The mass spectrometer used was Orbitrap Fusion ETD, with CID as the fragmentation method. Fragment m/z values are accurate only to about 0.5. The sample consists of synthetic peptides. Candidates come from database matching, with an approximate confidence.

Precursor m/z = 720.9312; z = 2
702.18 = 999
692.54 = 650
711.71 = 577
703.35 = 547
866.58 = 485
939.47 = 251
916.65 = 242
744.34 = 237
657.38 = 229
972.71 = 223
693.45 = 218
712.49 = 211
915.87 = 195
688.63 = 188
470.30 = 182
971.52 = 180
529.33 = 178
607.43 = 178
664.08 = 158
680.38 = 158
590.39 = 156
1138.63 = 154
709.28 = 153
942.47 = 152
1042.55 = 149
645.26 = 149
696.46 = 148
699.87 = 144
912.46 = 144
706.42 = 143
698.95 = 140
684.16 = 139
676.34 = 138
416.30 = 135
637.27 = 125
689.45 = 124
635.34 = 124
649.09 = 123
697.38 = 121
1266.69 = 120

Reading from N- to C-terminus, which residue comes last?
It is arginine (R).

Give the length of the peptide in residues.
Length: 13 residues.

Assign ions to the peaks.
* 416.30 = y3
* 529.33 = y4
* 657.38 = y5
* 744.34 = y6
* 971.52 = y8
* 1042.55 = y9
* 470.30 = b5
* 912.46 = b9
* 1138.63 = b11
* 1266.69 = b12
* 680.38 = b7-17
* 711.71 = precursor-18(2+)

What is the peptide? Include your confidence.
TALIANLSQILQR (very high)

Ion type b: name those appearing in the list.
b5, b9, b11 and b12.